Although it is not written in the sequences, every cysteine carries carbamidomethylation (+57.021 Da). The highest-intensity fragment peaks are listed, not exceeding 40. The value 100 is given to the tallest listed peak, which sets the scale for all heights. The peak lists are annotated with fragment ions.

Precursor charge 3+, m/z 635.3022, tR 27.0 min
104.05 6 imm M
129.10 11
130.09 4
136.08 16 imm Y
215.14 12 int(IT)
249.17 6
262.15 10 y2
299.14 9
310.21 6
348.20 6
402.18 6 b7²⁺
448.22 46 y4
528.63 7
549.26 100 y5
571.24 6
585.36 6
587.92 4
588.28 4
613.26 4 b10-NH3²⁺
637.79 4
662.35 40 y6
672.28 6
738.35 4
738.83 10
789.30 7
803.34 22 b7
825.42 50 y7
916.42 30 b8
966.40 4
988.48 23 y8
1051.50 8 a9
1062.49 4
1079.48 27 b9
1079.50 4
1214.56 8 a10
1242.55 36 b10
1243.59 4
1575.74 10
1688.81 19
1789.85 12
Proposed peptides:
1. MKEGQNDIYYITGESR, fairly high
Modified residues: none | Molecular formula: C81H126N22O29S | Precursor error: +3.5 ppm | Intensity explained: 74% | Cleavages seen: 7 of 15 | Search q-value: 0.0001 | Order taken from the database: M1-D7, G13-E14, S15-R16

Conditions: Taxon: Actinidia chinensis. Conditions of this sample: material: extracellular vesicles from pollen; treatment: germinated pollen; medium: germination medium (10% sucrose, boric acid, calcium nitrate). Digestion: trypsin. Data were collected on TripleTOF 6600.